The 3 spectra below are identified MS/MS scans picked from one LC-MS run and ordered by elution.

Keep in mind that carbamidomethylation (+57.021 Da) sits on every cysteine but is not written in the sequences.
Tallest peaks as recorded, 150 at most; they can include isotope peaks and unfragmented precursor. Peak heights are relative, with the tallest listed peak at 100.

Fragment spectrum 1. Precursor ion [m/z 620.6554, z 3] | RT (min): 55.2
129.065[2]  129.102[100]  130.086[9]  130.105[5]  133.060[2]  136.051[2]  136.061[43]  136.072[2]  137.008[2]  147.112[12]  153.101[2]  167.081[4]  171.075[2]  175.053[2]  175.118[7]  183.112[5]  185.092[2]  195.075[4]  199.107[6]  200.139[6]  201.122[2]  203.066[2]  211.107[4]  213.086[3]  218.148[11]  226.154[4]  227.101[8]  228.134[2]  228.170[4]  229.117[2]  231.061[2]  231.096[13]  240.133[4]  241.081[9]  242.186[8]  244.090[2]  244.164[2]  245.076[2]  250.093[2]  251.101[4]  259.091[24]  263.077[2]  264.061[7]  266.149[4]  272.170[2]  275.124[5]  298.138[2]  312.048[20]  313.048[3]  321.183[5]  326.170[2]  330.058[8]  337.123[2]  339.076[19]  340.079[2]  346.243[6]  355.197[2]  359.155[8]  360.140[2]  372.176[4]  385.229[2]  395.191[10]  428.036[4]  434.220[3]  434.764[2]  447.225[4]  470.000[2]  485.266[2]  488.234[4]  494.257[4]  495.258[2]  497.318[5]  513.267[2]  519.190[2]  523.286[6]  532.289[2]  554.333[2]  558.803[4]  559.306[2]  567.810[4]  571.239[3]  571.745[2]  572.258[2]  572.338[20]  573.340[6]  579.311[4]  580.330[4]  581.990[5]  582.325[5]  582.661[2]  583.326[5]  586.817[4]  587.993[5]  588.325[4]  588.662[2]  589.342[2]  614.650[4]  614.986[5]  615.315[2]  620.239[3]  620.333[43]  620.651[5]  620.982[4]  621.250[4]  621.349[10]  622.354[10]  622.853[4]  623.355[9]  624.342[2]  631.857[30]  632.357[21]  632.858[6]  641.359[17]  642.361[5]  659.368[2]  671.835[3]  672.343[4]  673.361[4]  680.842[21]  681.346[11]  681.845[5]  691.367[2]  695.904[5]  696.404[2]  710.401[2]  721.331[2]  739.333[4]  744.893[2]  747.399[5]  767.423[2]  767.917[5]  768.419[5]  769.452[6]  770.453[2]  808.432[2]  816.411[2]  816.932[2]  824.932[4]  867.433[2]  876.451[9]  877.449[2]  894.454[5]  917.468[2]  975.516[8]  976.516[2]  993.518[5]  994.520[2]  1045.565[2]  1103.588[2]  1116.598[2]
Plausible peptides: {"EEIKPPAEVKS[+79.9663]PEKAK": "confident, 99%"}
Monoisotopic mass: 1858.9441 Da; Protein's organism: Rattus norvegicus
Fragment assignments: y1-H2O = 129.10; y12-H3PO4^2 = 631.86; b2 = 259.09; y12-H3PO4^2 iso1 = 632.36; y12^2 = 680.84; y5 = 572.34; y6-H3PO4 = 641.36; a2 = 231.10; y1 = 147.11; y12^2 iso1 = 681.35; y2 = 218.15; internal PPAEVK = 622.35; internal PPAE = 395.19; b8-H2O = 876.45; y1-NH3 = 130.09; b2-H2O = 241.08; b9-H2O = 975.52; y12-H3PO4^2 iso2 = 632.86; y7-H3PO4 = 769.45; y3 = 346.24; y2-H2O = 200.14; y5 iso1 = 573.34; b8 = 894.45; b7-H2O = 747.40; precursor^3 = 620.65; y12^2 iso2 = 681.85; b9 = 993.52; y6-H3PO4 iso1 = 642.36; precursor-H2O^3 iso1 = 614.99; precursor-H3PO4^3 = 587.99; y1-H2O iso1 = 130.11; y13-H3PO4^2 = 695.90; y6-H3PO4^2 = 321.18; y6 = 739.33; b5-H2O = 579.31; precursor-H2O^3 = 614.65; precursor-H3PO4^3 iso1 = 588.33; internal PPAEV = 494.26; b3 = 372.18; precursor^3 iso1 = 620.98; internal PPA = 266.15; y12-H2O^2 = 671.84; y7^2 = 434.22; y6-H2O = 721.33; y13^2 = 744.89; b9-H2O iso1 = 976.52; b8-H2O iso1 = 877.45; y7-H3PO4^2 = 385.23; internal PPAEV iso1 = 495.26; b9 iso1 = 994.52; y8-H3PO4^2 = 434.76; y2-NH3 = 201.12; y5-H2O = 554.33; y7-H3PO4 iso1 = 770.45; internal PAE = 298.14; internal PEK = 355.20; y13-H3PO4^2 iso1 = 696.40; y7 = 867.43; b15-H3PO4^2 = 808.43; precursor-H3PO4^3 iso2 = 588.66

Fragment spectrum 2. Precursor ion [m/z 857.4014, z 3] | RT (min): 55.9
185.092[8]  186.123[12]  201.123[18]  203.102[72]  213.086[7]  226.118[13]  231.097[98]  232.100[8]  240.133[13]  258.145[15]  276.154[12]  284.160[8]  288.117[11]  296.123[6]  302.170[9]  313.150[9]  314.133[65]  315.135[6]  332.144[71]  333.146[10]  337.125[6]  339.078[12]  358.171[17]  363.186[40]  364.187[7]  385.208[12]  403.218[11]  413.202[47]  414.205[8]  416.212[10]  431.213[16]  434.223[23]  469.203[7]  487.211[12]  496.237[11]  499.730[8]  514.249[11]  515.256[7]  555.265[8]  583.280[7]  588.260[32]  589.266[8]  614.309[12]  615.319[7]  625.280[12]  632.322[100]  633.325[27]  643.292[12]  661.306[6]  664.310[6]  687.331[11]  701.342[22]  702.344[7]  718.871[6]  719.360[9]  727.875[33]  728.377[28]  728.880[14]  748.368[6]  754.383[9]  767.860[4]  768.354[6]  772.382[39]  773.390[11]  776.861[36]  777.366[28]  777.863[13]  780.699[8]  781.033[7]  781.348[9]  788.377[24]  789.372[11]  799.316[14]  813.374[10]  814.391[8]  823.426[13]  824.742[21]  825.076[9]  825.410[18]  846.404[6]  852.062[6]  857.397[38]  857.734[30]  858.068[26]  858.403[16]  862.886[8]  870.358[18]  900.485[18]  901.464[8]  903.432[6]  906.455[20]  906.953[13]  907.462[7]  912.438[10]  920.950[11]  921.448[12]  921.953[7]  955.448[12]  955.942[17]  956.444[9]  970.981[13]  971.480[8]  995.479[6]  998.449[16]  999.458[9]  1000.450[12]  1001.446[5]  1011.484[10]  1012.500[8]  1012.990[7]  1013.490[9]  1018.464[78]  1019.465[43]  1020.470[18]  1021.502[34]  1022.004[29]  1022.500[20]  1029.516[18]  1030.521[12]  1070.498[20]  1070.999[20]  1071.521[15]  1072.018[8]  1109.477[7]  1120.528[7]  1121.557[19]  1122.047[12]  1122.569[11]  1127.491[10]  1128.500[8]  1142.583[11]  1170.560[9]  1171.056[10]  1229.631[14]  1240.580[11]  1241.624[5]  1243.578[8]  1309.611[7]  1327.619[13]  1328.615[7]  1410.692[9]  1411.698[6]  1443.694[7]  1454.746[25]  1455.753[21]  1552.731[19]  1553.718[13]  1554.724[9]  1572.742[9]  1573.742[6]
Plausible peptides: {"TETVTEGKGDPQSLEKAS[+79.9663]PTASEK": "confident, 99%"}
Monoisotopic mass: 2569.1796 Da; Protein's organism: Rattus norvegicus
Fragment assignments: y6 = 632.32; b2 = 231.10; b10 = 1018.46; a2 = 203.10; b3 = 332.14; b3-H2O = 314.13; b4-H2O = 413.20; b10 iso1 = 1019.47; y3 = 363.19; y8-H3PO4 = 772.38; precursor^3 = 857.40; y14^2 = 776.86; y20-H3PO4^2 = 1021.50; y14-H3PO4^2 = 727.88; precursor^3 iso1 = 857.73; y20-H3PO4^2 iso1 = 1022.00; y14^2 iso1 = 777.37; y14-H3PO4^2 iso1 = 728.38; y6 iso1 = 633.33; precursor^3 iso2 = 858.07; y14-H3PO4 = 1454.75; y4 = 434.22; y7-H3PO4 = 701.34; y14-H3PO4 iso1 = 1455.75; precursor-H3PO4^3 = 824.74; y18-H3PO4^2 = 906.46; y20-H3PO4^2 iso2 = 1022.50; y20^2 iso1 = 1071.00; y20^2 = 1070.50; y22-H3PO4^2 = 1121.56; y14 = 1552.73; internal TV = 201.12; y9-H3PO4 = 900.49; precursor-H3PO4^3 iso2 = 825.41; b10 iso2 = 1020.47; y8 = 870.36; y10-H3PO4 = 1029.52; internal GKGD = 358.17; y18^2 iso1 = 955.94; b4 = 431.21; y9 = 998.45; precursor^3 iso3 = 858.40; y2-H2O = 258.15; y7 = 799.32; y14-H3PO4^2 iso2 = 728.88; y12-H3PO4 = 1229.63; y14^2 iso2 = 777.86; internal PQ = 226.12; y18-H3PO4^2 iso1 = 906.95; y12 = 1327.62; y19-H3PO4^2 = 970.98; internal GK = 186.12; y10-H3PO4 iso1 = 1030.52; y18^2 = 955.45; y6-H2O = 614.31; b18-H3PO4^2 iso1 = 921.45; y2 = 276.15; b6-H2O = 643.29; b10-H2O = 1000.45; y11 = 1240.58; y8-H3PO4 iso1 = 773.39; b5-H2O = 514.25; b18-H3PO4^2 = 920.95; a4 = 403.22; internal TEG = 288.12; b3 iso1 = 333.15; y4-H2O = 416.21; y10 = 1127.49; y22^2 iso1 = 1171.06; y9 iso1 = 999.46; internal TVT = 302.17; y18^2 iso2 = 956.44; precursor-H3PO4^3 iso1 = 825.08; internal PQS = 313.15; y22^2 = 1170.56; b15 = 1572.74; b4-H2O iso1 = 414.21; y19-H3PO4^2 iso1 = 971.48; b12 = 1243.58; b2 iso1 = 232.10; y16^2 = 862.89; y9^2 = 499.73; y10 iso1 = 1128.50; internal TVT-H2O = 284.16; y22^3 = 780.70; y10-H2O = 1109.48; y7-H3PO4 iso1 = 702.34; y18-H3PO4^2 iso2 = 907.46; y12 iso1 = 1328.62; b2-H2O = 213.09; y22^3 iso1 = 781.03; y3 iso1 = 364.19; b18-H3PO4^2 iso2 = 921.95; y12-H2O = 1309.61; b5-H2O iso1 = 515.26; b14 = 1443.69; b15 iso1 = 1573.74; y12^2 = 664.31; b3-H2O iso1 = 315.14; y14-NH3^2 = 768.35; b6 = 661.31; b9 = 903.43; b10-H2O iso1 = 1001.45; y14-H2O^2 = 767.86

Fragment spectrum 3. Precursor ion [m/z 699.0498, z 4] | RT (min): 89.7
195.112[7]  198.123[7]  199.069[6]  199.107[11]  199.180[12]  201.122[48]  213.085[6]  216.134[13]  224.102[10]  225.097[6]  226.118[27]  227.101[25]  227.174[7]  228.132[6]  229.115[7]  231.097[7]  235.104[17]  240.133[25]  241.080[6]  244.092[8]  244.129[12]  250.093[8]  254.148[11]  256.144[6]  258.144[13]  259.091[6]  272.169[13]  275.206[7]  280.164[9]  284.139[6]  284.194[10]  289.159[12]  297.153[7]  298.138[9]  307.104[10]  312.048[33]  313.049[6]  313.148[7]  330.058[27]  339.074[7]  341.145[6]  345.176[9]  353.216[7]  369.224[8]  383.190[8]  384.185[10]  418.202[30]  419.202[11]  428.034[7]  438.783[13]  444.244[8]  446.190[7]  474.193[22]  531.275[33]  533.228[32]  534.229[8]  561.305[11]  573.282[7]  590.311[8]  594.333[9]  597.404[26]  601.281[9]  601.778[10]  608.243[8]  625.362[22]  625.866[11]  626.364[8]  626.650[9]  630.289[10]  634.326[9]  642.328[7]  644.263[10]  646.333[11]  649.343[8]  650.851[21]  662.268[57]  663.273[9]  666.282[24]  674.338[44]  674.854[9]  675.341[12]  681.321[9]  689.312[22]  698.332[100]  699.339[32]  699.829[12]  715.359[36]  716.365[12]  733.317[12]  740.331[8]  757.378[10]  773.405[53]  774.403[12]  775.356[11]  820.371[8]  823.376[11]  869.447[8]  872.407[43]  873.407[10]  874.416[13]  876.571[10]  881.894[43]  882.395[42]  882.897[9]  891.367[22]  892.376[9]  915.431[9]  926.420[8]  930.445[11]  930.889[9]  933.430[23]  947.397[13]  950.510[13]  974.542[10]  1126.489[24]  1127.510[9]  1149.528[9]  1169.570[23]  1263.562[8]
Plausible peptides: {"SIDKTEVCPWESHGQS[+79.9663]PLEDENR": "probable, 95%"}
Monoisotopic mass: 2792.1749 Da; Protein's organism: Rattus norvegicus
Fragment assignments: y5 = 662.27; b7 = 773.41; b2 = 201.12; b6 = 674.34; y15-H3PO4^2 = 881.89; y7 = 872.41; y15-H3PO4^2 iso1 = 882.40; y4 = 533.23; y3 = 418.20; y19-H3PO4^2 = 1126.49; b8 = 933.43; y2 = 289.16; b6 iso1 = 675.34; b7 iso1 = 774.40; y3 iso1 = 419.20; a6 = 646.33; y6 = 775.36; y5-H2O = 644.26; y7 iso1 = 873.41; y5 iso1 = 663.27; y15-H3PO4^2 iso2 = 882.90; y15^2 = 930.89; internal DKT = 345.18; b8-H2O = 915.43; b3-H2O = 298.14; y13-H3PO4^2 = 740.33; y11-H3PO4 = 1263.56; y4 iso1 = 534.23; b4 = 444.24

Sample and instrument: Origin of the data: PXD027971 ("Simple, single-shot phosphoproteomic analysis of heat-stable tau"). Species in the dataset: Macaca mulatta and Rattus norvegicus. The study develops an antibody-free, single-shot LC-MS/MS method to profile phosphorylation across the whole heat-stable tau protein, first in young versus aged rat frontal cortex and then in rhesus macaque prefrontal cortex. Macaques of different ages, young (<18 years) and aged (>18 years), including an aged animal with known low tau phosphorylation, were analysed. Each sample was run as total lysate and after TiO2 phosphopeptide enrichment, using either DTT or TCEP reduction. The protease used was trypsin. Acquisition instrument: Q Exactive.